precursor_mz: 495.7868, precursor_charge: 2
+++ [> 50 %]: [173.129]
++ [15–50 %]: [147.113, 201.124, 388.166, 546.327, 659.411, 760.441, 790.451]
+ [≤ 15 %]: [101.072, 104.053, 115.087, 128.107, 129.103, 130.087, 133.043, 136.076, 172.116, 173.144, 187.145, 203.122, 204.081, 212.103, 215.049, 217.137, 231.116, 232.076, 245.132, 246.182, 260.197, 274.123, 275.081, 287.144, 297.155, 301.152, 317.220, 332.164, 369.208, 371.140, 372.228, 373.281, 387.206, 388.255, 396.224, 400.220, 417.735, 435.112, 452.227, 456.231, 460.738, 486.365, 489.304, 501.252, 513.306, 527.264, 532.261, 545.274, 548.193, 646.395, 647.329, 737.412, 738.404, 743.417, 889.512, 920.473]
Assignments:
imm(M) 104.053
y1-H2O 129.103
y1-NH3 130.087
y1 147.113
a2 173.129
b2 201.124
int(VM-CO) 203.122
int(ML-CO) 217.137
int(VM) 231.116
int(ML) 245.132
y2 246.182
int(GTAA) 301.152
y3 317.220
b3 332.164
y4 388.255
y5 489.304
y6 546.327
y7 659.411
y8 790.451
y9 889.512
Peptide call: TVMLGTAAVK (99%)
Modifications: none | Chemical formula: C43H79N11O13S | Intensity explained: 56% | Cleavages seen: 9 of 9 | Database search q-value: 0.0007 | Source protein: Ras-related protein Rab-25 (RAB25, P57735) | Residues: 53-62 | Neutral mass: 989.559 Da | Order not fixed by the main ion series: none

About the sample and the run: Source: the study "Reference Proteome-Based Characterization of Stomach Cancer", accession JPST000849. The sample under study is from Homo sapiens. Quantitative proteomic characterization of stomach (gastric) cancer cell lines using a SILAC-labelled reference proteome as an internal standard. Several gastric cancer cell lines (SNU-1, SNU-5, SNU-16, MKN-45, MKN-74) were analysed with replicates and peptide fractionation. Conditions of this sample: strain: MKN-74; material: cells; health: stomach cancer; fraction: fraction 7. Enzyme: trypsin. The fragmentation method was HCD, and the measurements were made on Q Exactive.